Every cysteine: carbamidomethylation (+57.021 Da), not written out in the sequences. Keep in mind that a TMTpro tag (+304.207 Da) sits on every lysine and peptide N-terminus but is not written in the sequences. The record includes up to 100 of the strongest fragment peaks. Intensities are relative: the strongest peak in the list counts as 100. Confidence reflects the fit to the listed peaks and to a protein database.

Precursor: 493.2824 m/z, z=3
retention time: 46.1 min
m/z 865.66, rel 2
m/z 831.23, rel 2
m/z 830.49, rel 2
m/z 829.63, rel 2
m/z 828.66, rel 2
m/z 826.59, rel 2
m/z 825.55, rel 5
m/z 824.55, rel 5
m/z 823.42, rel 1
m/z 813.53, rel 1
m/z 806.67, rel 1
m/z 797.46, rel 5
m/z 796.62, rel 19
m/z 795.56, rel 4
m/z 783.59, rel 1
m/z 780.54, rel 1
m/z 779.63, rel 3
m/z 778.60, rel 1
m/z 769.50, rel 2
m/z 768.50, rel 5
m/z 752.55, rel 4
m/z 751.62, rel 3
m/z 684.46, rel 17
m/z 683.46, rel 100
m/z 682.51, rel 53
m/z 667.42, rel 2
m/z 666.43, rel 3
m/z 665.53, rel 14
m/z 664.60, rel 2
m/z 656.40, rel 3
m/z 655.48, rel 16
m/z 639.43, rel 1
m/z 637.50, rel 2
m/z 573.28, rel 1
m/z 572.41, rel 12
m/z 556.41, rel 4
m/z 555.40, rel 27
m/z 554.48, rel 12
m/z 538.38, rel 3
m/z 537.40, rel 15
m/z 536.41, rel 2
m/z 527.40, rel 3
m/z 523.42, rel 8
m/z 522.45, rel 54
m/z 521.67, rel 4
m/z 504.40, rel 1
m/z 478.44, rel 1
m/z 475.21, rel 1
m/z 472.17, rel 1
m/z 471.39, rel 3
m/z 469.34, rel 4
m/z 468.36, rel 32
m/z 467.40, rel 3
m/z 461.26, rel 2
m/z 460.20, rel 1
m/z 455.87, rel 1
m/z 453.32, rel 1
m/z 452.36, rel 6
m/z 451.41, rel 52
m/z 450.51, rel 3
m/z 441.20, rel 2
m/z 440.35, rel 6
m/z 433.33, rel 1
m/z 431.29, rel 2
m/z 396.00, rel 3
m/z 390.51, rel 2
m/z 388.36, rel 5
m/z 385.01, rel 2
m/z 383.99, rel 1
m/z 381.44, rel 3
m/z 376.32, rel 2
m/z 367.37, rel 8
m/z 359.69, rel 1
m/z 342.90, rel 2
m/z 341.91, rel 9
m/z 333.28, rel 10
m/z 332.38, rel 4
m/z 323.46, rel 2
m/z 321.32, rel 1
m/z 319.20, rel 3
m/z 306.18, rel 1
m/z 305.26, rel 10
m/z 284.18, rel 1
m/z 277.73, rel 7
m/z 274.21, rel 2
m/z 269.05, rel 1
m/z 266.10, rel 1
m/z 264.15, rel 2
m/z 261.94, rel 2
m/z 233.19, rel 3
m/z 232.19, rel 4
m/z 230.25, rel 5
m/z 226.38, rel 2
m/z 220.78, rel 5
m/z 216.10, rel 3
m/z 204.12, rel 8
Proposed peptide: YSQICAK - confident, 99%
Modified residues: only the fixed ones; Measured neutral mass: 1476.825 Da; Order not fixed by the main ion series: none
Ions assigned: 341.91 = y_3 2+ | 440.35 = a_1 | 451.41 = y_1 | 452.36 = y_1 isotope | 468.36 = b_1 | 469.34 = b_1 isotope | 522.45 = y_2 | 523.42 = y_2 isotope | 527.40 = a_2 | 537.40 = b_2-H2O | 538.38 = b_2-H2O isotope | 555.40 = b_2 | 556.41 = b_2 isotope | 655.48 = a_3 | 665.53 = b_3-H2O or y_3-NH3 | 682.51 = y_3 | 683.46 = b_3 | 684.46 = b_3 isotope | 795.56 = y_4 | 796.62 = b_4 | 797.46 = b_4 isotope

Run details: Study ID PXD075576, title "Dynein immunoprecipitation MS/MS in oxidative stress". The sample was obtained from Homo sapiens. Proteins were proteolysed with trypsin. MS2 spectra: HCD, acquired on Orbitrap Eclipse. Fragments were measured at unit resolution, so match them within 0.5 m/z.